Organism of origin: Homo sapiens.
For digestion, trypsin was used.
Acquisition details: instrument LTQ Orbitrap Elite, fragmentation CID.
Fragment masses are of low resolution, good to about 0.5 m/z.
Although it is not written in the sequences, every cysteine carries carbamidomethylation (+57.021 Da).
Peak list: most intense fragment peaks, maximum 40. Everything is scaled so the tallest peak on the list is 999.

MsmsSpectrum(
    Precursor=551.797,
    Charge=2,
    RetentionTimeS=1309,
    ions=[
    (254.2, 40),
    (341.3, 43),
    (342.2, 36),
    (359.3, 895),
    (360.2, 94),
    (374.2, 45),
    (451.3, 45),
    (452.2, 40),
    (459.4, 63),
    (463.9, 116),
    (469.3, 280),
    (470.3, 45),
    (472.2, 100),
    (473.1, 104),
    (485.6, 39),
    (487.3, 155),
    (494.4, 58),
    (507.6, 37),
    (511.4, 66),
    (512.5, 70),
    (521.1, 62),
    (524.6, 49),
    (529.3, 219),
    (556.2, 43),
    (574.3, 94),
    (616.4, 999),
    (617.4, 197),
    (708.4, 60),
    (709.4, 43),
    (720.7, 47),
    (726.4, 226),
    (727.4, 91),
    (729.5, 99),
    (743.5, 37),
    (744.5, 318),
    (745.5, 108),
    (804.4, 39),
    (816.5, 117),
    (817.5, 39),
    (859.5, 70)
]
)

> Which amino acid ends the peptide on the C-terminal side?
R (arginine).

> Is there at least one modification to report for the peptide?
No, nothing to report.

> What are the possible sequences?
- DDKKELGAAR, 99%

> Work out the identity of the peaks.
mz,ion
374.2,y4
616.4,y6 +EL
744.5,y7 +K
494.4,y9(2+) +DK
359.3,b3 +DDK
729.5,b6 +KEL
726.4,y7-H2O
341.3,b3-H2O
469.3,b4-H2O
459.4,a4
487.3,b4 or y5
360.2,b3+i
617.4,y6+i
745.5,y7+i

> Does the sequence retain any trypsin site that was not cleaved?
Missed sites: 2, after K3 and K4.

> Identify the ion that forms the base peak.
The annotation at m/z 616.4 is y6, which stands for the last 6 residues (ELGAAR), charge 1+.

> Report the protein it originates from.
Nuclear cap-binding protein subunit 3 (NCBP3, Q53F19), residues 266 to 275.

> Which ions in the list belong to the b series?
b3 and b6.